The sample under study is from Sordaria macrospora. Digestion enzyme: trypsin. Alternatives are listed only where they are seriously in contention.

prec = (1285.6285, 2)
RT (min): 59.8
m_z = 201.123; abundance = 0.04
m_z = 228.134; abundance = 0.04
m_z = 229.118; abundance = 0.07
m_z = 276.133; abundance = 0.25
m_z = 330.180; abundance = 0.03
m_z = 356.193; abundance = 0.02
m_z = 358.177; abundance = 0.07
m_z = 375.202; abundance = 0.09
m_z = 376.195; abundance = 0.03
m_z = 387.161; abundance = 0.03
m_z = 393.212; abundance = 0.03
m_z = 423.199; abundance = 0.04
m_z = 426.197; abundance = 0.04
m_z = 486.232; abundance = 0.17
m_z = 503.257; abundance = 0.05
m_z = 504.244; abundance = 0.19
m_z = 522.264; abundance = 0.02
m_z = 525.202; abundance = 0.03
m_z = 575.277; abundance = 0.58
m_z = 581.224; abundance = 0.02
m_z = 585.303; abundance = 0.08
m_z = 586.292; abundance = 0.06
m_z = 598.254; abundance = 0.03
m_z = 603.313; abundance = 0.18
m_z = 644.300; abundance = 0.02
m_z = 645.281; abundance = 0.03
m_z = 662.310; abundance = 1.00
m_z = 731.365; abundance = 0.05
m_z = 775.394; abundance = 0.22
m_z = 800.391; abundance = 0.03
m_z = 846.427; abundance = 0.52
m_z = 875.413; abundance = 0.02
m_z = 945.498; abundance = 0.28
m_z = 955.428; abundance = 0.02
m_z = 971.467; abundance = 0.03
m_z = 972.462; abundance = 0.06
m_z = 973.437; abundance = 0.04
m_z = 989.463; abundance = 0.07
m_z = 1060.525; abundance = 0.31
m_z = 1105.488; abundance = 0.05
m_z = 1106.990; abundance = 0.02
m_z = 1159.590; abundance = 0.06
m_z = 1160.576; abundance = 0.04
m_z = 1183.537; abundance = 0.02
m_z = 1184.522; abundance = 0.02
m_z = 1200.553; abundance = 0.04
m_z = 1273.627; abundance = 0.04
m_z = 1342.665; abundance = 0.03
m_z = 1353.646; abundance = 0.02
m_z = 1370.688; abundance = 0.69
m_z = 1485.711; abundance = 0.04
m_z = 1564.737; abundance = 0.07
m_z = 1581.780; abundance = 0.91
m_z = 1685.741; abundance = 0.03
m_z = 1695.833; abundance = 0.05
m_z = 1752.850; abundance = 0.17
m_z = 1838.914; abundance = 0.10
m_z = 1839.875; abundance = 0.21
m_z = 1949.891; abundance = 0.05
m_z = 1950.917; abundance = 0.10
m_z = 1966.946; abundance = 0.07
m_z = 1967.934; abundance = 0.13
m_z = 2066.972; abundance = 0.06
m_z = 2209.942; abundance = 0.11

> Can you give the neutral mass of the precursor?
Subtract 1.00728 from the m/z and multiply the result by 2: 2569.242 Da.

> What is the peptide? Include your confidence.
EVFQVQSGNPNPNVDVAISPSSER (confidence 0.99)

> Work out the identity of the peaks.
575.277: y_5, 662.310: y_6, 775.394: y_7, 846.427: y_8, 945.498: y_9, 1060.525: y_10, 1159.590: y_11, 1273.627: y_12, 1370.688: y_13, 1581.780: y_15, 1695.833: y_16, 1752.850: y_17, 1839.875: y_18, 1967.934: y_19, 229.118: b_2, 504.244: b_4, 603.313: b_5, 731.365: b_6, 875.413: b_8, 989.463: b_9, 1200.553: b_11, 644.300: y_6-H2O, 645.281: y_6-NH3, 1353.646: y_13-NH3, 1564.737: y_15-NH3, 1950.917: y_19-NH3, 358.177: b_3-H2O, 486.232: b_4-H2O, 585.303: b_5-H2O, 586.292: b_5-NH3, 800.391: b_7-H2O, 971.467: b_9-H2O, 1183.537: b_11-NH3, 201.123: a_2, 228.134: int QV, 276.133: int FQ, 356.193: int QVQ, 375.202: int VFQ, 387.161: int QSGN, 423.199: int NPNP, 426.197: int PNVD, 503.257: int FQVQ, 522.264: int PNPNV